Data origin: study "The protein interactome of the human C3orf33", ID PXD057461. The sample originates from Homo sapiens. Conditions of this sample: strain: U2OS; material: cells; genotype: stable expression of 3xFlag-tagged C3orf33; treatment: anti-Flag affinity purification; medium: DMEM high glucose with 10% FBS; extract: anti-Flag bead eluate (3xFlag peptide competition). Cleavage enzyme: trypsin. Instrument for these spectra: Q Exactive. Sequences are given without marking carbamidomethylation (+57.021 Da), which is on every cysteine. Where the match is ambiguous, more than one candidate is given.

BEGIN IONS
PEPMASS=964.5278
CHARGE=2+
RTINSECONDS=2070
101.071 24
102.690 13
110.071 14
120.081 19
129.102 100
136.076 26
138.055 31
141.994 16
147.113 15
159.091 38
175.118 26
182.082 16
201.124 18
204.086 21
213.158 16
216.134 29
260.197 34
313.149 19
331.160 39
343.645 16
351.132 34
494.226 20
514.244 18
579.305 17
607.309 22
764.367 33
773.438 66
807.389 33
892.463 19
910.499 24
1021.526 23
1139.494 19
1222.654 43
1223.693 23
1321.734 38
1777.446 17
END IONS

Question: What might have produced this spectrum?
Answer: {"SKDYIVALQHPVTTDIK": "secure, 99%"}

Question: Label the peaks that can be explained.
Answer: y1 +K 147.11, y2 +I 260.20, y7 773.44, y8 +H 910.50, y12 1321.73, b2 +SK 216.13, b3 +D 331.16, b4 +Y 494.23, b5 +I 607.31, y1-H2O 129.10, y9-NH3 1021.53, b3-H2O 313.15, Imm-Q 101.07, Imm-H 110.07, Imm-Y 136.08

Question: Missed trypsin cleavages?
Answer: Cleavage did not occur after K2; the total is 1.

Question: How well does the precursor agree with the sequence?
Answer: The theoretical value, m/z 964.5280, yields a relative error of -0.2 ppm.

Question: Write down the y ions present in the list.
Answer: y1, y2, y7, y8 and y12.

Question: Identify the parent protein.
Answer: Bifunctional UDP-N-acetylglucosamine 2-epimerase/N-acetylmannosamine kinase (GNE, Q9Y223), residues 211 to 227.